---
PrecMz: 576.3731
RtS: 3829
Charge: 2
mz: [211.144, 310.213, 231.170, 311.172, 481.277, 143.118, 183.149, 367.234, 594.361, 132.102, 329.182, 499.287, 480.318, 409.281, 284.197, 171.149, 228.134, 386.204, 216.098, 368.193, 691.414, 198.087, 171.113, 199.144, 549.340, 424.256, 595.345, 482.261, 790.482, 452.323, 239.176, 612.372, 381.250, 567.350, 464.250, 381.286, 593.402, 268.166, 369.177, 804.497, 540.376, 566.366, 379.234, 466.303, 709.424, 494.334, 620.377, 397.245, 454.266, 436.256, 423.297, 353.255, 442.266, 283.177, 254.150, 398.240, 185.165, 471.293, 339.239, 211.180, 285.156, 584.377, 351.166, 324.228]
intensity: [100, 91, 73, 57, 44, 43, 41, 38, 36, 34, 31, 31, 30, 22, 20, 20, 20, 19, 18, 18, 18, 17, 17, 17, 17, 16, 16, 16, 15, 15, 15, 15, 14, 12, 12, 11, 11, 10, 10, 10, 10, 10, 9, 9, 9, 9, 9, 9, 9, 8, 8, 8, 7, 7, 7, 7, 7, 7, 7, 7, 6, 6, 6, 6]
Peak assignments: y(1) +L at 132.102; y(2) +V at 231.170; y(5) +PLV at 540.376; b(2) +GI at 171.113; b(3) +I at 284.197; b(4) +N at 398.240; b(5) +T at 499.287; b(6) +I at 612.372; b(7) +P at 709.424; b(5)-H2O at 481.277; b(5)-NH3 at 482.261; b(6)-H2O at 594.361; b(6)-NH3 at 595.345; b(7)-H2O at 691.414; b(8)-H2O at 804.497; a(2) at 143.118; a(5) at 471.293; a(6) at 584.377; PLV internal at 310.213; INT-H2O internal at 311.172; IPL internal at 324.228; INT internal at 329.182; PLVV internal at 409.281; IPLV internal at 423.297; IINT internal at 442.266
Hits:
1. GIINTIPLVVL (prob. 99%)
Formula: C55H98N12O14
Calculated monoisotopic mass: 1150.7325 Da
Matched intensity: 50%
Bonds covered: 8 of 10
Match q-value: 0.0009
Precursor neutral mass: 1150.732 Da
Specificity: one end was not made by the enzyme
Residues the ladder does not order: G1-I2, L8-V9

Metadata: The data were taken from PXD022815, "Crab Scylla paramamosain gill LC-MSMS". The sample originates from Scylla paramamosain. Gill proteins extracted with 8 M urea and sonication, cleaned up, separated by SDS-PAGE in five fractions, in-gel trypsin digestion, fractions pooled; C18 nanoLC with 194 min gradient on Orbitrap Fusion Lumos, DDA HCD; MaxQuant LFQ. Digestion: trypsin. Tandem mass spectra were obtained on Orbitrap Fusion Lumos by means of HCD fragmentation.